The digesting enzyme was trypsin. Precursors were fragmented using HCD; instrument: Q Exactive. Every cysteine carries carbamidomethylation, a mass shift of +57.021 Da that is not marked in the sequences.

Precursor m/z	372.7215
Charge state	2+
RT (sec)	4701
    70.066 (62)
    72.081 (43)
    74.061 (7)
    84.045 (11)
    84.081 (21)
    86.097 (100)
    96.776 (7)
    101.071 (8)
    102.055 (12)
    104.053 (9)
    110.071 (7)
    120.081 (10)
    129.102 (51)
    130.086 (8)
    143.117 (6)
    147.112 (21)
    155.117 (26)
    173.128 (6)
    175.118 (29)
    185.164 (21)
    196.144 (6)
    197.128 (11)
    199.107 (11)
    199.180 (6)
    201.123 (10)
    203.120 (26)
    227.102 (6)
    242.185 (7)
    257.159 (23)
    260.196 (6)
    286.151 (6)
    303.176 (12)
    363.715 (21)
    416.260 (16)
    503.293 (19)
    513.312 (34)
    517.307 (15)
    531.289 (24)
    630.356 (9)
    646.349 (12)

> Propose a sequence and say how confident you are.
QLVTAGR
Confidence: 90%

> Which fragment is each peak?
- 72.081: imm(V)
- 74.061: imm(T)
- 84.045: imm(Q-NH3)
- 86.097: imm(L/I)
- 101.071: a1+
- 175.118: y1+
- 286.151: y3-NH3+
- 303.176: y3+
- 363.715: p-H2O++
- 503.293: y5+
- 513.312: b5+

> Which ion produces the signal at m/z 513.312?
It is b5+ at m/z 513.312: the first 5 residues (QLVTA), charge 1+.

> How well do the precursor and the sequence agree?
Calculated m/z 372.7218 implies an error of -0.7 ppm.

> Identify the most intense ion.
m/z 86.097 is assigned as imm(L/I), that is, the immonium ion of leucine or isoleucine.